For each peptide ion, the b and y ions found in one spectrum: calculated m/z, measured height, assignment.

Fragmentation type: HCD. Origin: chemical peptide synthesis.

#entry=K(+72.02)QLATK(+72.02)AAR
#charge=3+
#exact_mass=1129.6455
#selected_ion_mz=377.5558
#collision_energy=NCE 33
        m/z intensidade  atribuição
===================================
   159.1002           2        y3++
   175.1190          57          y1
   246.1561          46          y2
   317.1932         100          y3
   329.1819          44          b2
   442.2660          25          b3
   513.3031           2          b4
   517.3093          23          y4
END

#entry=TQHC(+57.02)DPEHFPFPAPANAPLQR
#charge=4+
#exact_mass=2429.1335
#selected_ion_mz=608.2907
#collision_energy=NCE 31
        m/z intensidade  atribuição
===================================
   175.1190          30          y1
   230.1135          13          b2
   257.1608          41        y4++
   303.1775           8          y2
   367.1725           3          b3
   416.2616           4          y3
   417.1733           2      b10+++
   433.7458          30        y8++
   434.6663           3        b7++
   503.1958          14        b8++
   513.3143          73          y4
   527.2031           7          b4
   576.7300          13        b9++
   584.3515          22          y5
   591.3250           3       y11++
   625.2564          14       b10++
   635.3198           1      y17+++
   642.2300          15          b5
   698.3944          57          y6
   698.7906         100       b11++
   713.3855           3       y13++
   734.3497           3      y19+++
   747.3170           8       b12++
   769.4315          32          y7
   782.8355          42       b13++
   866.4843          39          y8
   866.8805          11       b15++
   923.9019          10       b16++
   937.5214           7          y9
  1005.3843          13          b8
  1152.4528          17          b9
  1396.5739           2         b11
  1493.6267           2         b12
END

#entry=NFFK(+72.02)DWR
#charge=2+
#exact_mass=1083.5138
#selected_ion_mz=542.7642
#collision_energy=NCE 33
        m/z intensidade  atribuição
===================================
   175.1190          16          y1
   262.1186          13          b2
   338.6743           1        y4++
   361.1983         100          y2
   409.1870           8          b3
   412.2085           5        y5++
   476.2252          21          y3
   485.7427           2        y6++
   676.3413          48          y4
   823.4097          99          y5
   970.4781           4          y6
END

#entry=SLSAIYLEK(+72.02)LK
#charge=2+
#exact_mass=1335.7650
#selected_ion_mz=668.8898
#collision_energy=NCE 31
        m/z intensidade  atribuição
===================================
   147.1128          46          y1
   201.1234          60          b2
   260.1969          17          y2
   288.1554          26          b3
   351.7234           1        y5++
   359.1925          24          b4
   460.3130          15          y3
   539.2950           7        b9++
   589.3555          27          y4
   702.4396          37          y5
   748.4240           1          b7
   865.5029         100          y6
   877.4666           2          b8
   978.5870          33          y7
  1049.6241           8          y8
  1136.6561          33          y9
END

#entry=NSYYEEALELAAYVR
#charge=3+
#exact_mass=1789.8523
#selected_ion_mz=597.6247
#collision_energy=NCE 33
        m/z intensidade  atribuição
===================================
   175.1190          43          y1
   202.0822           9          b2
   365.1456          15          b3
   437.2507          29          y3
   508.2878          48          y4
   579.3250         100          y5
   692.4090          60          y6
   821.4516          31          y7
END

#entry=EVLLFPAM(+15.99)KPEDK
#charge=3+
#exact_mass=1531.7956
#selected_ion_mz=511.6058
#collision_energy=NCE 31
        m/z intensidade  atribuição
===================================
   147.1128          13          y1
   229.1183          66          b2
   262.1397           7          y2
   342.2024           3          b3
   382.1864           1        y6++
   391.1823           1          y3
   417.7049           4        y7++
   455.2864           1          b4
   466.2313         100        y8++
   488.2351           6          y4
   539.7655          23        y9++
   596.3076           3       y10++
   616.3301           2          y5
   652.8496           3       y11++
   834.4026           6          y7
   931.4553          13          y8
  1078.5238           1          y9
END

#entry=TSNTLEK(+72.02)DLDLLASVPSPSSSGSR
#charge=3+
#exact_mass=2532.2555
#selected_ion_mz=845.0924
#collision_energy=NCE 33
        m/z intensidade  atribuição
===================================
   175.1190           5          y1
   189.0870           1          b2
   339.1643           5        y7++
   382.6803           1        y8++
   404.1776           1          b4
   406.2045           1          y4
   423.7138           1        b7++
   431.2067           4        y9++
   517.2617           3          b5
   646.3043           2          b6
   651.8248           2       b11++
   677.3213          11          y7
   708.3668           2       b12++
   764.3533           2          y8
   846.4203           2          b7
   861.4061         100          y9
   960.4745           3         y10
   961.4473           5          b8
  1047.5065           8         y11
  1064.5364           1       b20++
  1074.5314           3          b9
  1118.5437           5         y12
  1189.5582          15         b10
  1231.6277           1         y13
  1302.6423           7         b11
  1415.7264           2         b12
END

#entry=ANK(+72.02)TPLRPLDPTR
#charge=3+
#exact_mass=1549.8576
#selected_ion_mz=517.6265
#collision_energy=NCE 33
        m/z intensidade  atribuição
===================================
   175.1190          16          y1
   186.0873           9          b2
   276.1666           1          y2
   349.6952           1        y6++
   373.2194         100          y3
   386.2034          15          b3
   427.7458           3        y7++
   484.2878           2        y8++
   487.2511           2          b4
   488.2463           1          y4
   532.8142          70        y9++
   583.3380          43       y10++
   601.3304           1          y5
   683.3961          34       y11++
   688.8802           8       b12++
   698.3832          10          y6
   740.4175           9       y12++
   950.5418           1          b8
END

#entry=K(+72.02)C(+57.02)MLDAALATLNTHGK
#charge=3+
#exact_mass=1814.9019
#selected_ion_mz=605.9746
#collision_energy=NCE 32
        m/z intensidade  atribuição
===================================
   147.1128           6          y1
   204.1343          15          y2
   278.6455           1        y5++
   335.1876          10        y6++
   341.1932          29          y3
   385.7114          25        y7++
   421.2299          21        y8++
   442.2408          21          y4
   477.7720           5        y9++
   513.2905           5       y10++
   548.8091           1       y11++
   556.2838          53          y5
   662.8646           2       y13++
   669.3679          41          y6
   720.3055           2          b5
   728.3848           4       y14++
   770.4155          81          y7
   791.3427           1          b6
   841.4526         100          y8
   954.5367          24          y9
  1025.5739           5         y10
  1096.6110           2         y11
  1211.6378           1         y12
  1324.7219           2         y13
END

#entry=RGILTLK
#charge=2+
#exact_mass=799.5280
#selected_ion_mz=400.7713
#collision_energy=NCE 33
        m/z intensidade  atribuição
===================================
   147.1128          68          y1
   214.1299           1          b2
   220.6526           2        b4++
   260.1969          17          y2
   271.1765           3        b5++
   327.2139          28          b3
   361.2445           5          y3
   440.2980          54          b4
   474.3286           1          y4
   541.3456         100          b5
   644.4341           2          y6
   654.4297          25          b6
END

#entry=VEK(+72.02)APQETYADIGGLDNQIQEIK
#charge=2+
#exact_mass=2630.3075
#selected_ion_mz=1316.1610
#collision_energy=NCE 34
        m/z intensidade  atribuição
===================================
   147.1128          15          y1
   229.1183          13          b2
   260.1969          19          y2
   389.2395           9          y3
   429.2344         100          b3
   500.2715          40          b4
   517.2980          32          y4
   630.3821          23          y5
   725.3828           2          b6
   758.4407           8          y6
   854.4254           4          b7
   872.4836          30          y7
   937.4443           6       b17++
   987.5106          18          y8
  1058.0156           4       b19++
  1066.5289           2       y19++
  1100.5946           3          y9
  1118.5364           3          b9
  1157.6161          20         y10
  1214.6376          63         y11
  1327.7216          23         y12
  1442.7485          19         y13
  1513.7856          18         y14
  1676.8490           6         y15
  1777.8967           5         y16
END

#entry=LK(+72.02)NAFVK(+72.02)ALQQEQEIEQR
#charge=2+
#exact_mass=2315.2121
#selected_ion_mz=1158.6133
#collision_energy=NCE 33
        m/z intensidade  atribuição
===================================
   175.1190          55          y1
   303.1775          54          y2
   314.2074          66          b2
   428.2504          49          b3
   432.2201          56          y3
   499.2875          35          b4
   545.3042          35          y4
   646.3559          15          b5
   674.3468          18          y5
   686.3468           4       y11++
   745.4243           7          b6
   786.4048           5       y12++
   802.4053          29          y6
   931.4479          23          y7
  1016.5775           7          b8
  1059.5065          48          y8
  1187.5651          65          y9
  1300.6492          75         y10
  1371.6863         100         y11
  1571.8024          91         y12
  1670.8708          44         y13
  1817.9392          24         y14
END

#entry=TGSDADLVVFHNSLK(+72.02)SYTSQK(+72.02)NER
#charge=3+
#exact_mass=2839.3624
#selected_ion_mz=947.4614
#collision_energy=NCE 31
        m/z intensidade  atribuição
===================================
   159.0764          48          b2
   175.1190         100          y1
   246.1084          22          b3
   304.1616           7          y2
   309.6639           3        y4++
   361.1354          29          b4
   417.2092          11        y6++
   418.2045          23          y3
   432.1725          18          b5
   467.7331           2        y7++
   547.1995          21          b6
   549.2647           1        y8++
   618.3206          35          y4
   628.7990           3       b12++
   660.2835          10          b7
   672.3149           3       b13++
   692.8388          13       y10++
   746.3792          23          y5
   749.3808           3       y11++
   759.3519          23          b8
   833.4112          62          y6
   858.4203           4          b9
   872.4310           2       b16++
   918.4478          23       y14++
   934.4589          92          y7
   991.9819          15       y15++
  1004.4866           6       b18++
  1005.4888           4         b10
  1041.5161          17       y16++
  1091.0504           9       y17++
  1097.5222          23          y8
  1147.5924          17       y18++
  1184.5542          76          y9
  1205.1058          23       y19++
  1240.6244          15       y20++
  1256.5906           3         b12
  1298.1379           2       y21++
  1333.6327           4       b23++
  1341.6539           5       y22++
  1343.6227           3         b13
  1370.1647           4       y23++
  1384.6703          26         y10
  1456.7067           5         b14
  1497.7544           3         y11
  1584.7864          18         y12
  1656.8228           2         b15
  1698.8293          14         y13
  1743.8549           2         b16
  1835.8882           1         y14
  1982.9567           2         y15
END

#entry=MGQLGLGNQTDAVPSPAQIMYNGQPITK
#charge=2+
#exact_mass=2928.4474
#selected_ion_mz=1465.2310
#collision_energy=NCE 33
        m/z intensidade  atribuição
===================================
   147.1128          12          y1
   248.1605          33          y2
   317.1278          26          b3
   458.2973         100          y4
   487.2333          15          b5
   643.3774          34          y6
   757.4203          25          y7
   920.4836          18          y8
  1051.5240          42          y9
  1460.7566          32         y13
  1644.8414          91         y15
END